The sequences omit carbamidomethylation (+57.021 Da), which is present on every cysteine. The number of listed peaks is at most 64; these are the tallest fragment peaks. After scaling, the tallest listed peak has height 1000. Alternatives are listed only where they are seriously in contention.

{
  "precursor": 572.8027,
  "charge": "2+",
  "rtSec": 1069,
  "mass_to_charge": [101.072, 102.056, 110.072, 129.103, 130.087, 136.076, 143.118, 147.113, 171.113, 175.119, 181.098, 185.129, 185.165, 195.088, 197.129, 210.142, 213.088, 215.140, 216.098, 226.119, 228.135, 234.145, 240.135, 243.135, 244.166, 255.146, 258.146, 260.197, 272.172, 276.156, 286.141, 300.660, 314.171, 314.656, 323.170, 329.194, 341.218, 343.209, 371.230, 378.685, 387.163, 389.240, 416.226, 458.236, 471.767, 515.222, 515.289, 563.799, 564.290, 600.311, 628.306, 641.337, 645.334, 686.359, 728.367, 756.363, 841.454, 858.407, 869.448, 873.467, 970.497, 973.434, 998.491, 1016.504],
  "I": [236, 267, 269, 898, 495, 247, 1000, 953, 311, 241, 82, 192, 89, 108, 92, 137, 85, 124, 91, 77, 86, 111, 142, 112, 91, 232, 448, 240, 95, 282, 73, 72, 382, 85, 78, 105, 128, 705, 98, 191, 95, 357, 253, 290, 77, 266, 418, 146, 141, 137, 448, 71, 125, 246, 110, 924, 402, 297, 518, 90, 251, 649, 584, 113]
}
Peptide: DRDQLQLEK (confidence 0.99)
Modified residues: none | Calculated mass: 1143.5884 Da | Mass error: +2.1 ppm | Cleavages seen: 8 of 8 | Protein: Major antigen-like (LOC116302483, A0A6P8IMP2) | Protein positions: 2423-2431 | Observed mass: 1143.591 Da | Order not shown by the fragments: none
Labelled peaks: {"101.072": "immonium Q", "102.056": "immonium E", "129.103": "y1-H2O", "130.087": "y1-NH3", "147.113": "y1", "258.146": "y2-H2O", "276.156": "y2", "314.656": "b5++", "371.230": "y3-H2O", "378.685": "b6++", "387.163": "b3", "389.240": "y3", "515.222": "b4", "515.289": "y8++", "563.799": "parent-H2O++", "564.290": "parent-NH3++", "600.311": "a5", "628.306": "b5", "728.367": "a6", "756.363": "b6", "841.454": "a7", "869.448": "b7", "873.467": "y7", "970.497": "a8", "998.491": "b8"}
Probable co-eluting peptide: GIDGDNGVSGPR, 2+, precursor 572.27. Ions: b2 171.113, y1 175.119, y2 272.172, b3 286.141, y3 329.194, y4 416.226, y7 686.359, y9 858.407, y10 973.434

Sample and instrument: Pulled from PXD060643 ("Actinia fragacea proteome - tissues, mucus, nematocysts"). Sample source (organism): Actinia fragacea. Sample conditions: extract: SDT buffer protein extract, trypsin digest. Enzymatic digestion was performed using trypsin. Acquired on Q Exactive HF with HCD.